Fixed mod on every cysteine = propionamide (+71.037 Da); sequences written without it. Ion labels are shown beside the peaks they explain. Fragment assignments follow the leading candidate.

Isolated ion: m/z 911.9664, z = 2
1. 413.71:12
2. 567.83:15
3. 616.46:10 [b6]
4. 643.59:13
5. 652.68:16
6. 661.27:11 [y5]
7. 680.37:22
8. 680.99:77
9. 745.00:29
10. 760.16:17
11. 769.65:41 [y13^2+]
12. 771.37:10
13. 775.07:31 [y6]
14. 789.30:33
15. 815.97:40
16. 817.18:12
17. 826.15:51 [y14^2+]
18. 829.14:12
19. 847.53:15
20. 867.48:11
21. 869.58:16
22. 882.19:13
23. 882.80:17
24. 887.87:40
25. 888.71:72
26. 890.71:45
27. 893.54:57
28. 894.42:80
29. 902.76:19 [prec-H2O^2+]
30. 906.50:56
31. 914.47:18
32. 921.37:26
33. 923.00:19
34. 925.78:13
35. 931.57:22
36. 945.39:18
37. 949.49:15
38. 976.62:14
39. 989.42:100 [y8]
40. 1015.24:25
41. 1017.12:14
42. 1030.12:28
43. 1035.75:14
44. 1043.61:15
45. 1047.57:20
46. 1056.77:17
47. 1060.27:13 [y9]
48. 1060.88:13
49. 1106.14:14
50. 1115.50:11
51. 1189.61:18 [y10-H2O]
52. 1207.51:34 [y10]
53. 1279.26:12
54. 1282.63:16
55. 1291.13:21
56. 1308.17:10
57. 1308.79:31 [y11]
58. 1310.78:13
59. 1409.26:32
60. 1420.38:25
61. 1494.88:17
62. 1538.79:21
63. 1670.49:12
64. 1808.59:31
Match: TALQTTFATLNEEQQK
Reliability: high
PTMs: none
Chemical formula: C78H127N21O29
Precursor error: +4.1 ppm
Intensity explained: 22%
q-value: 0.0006
Protein: Adenylyl-sulfate reductase subunit alpha (aprA, A0ABQ0E4A1)
Position in protein: 355-370
Protein's organism: Desulfovibrio falkowii

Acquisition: The sample comes from Desulfovibrio falkowii. Conditions of this sample: strain: G11 (DSM 7057); material: cells; medium: heterotrophic (acetate/H2/CO2/sulphate); time: late exponential phase. The protein sample was treated with trypsin for digestion. Measured on LTQ Orbitrap (CID). Fragment m/z values are accurate only to about 0.5.